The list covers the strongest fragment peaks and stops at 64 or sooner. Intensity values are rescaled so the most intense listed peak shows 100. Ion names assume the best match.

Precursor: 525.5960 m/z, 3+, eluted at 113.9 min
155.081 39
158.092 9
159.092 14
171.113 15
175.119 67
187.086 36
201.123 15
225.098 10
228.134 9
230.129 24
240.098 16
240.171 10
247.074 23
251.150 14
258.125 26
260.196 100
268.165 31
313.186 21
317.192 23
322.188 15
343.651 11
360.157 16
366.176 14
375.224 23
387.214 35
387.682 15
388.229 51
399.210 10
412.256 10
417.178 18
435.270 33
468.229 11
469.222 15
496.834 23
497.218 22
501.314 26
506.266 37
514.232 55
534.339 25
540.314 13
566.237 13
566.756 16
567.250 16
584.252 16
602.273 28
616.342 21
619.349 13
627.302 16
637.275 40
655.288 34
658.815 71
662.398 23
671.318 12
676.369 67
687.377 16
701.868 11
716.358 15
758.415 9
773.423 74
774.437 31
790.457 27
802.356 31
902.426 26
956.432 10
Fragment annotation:
y2: 260.20
y7: 773.42
y6: 676.37
int. PGIMD: 514.23
b6-H2O: 637.28
y4: 506.27
y7^2: 387.21
b6: 655.29
b7: 802.36
int. PGI: 268.17
b2: 247.07
y3: 375.22
b4: 497.22
int. GIMD: 417.18
b3: 360.16
b5: 584.25
a4: 469.22
int. DLH: 366.18
y5: 619.35
b5-H2O: 566.24
b9: 956.43
Proposed peptide: MDLHSAFPGIMDLK (confident)
Calculated mass: 1573.7633 Da
Error: +1.8 ppm
Intensity explained: 43%
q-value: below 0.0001
Protein: FMN-dependent alpha-hydroxy acid dehydrogenase family protein (SPO1172, Q5LU86)
Residues: 1-14
Measured neutral mass: 1573.766 Da

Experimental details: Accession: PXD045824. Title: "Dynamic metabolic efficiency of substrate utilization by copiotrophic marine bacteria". The study covers Alteromonas macleodii and Ruegeria pomeroyi DSS-3. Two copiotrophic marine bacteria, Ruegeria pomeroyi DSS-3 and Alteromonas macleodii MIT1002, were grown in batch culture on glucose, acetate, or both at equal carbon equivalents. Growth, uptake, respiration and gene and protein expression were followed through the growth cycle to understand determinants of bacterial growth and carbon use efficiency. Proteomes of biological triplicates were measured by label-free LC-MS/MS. Proteins were proteolysed with trypsin. The mass spectrometer used for acquisition was Orbitrap Fusion.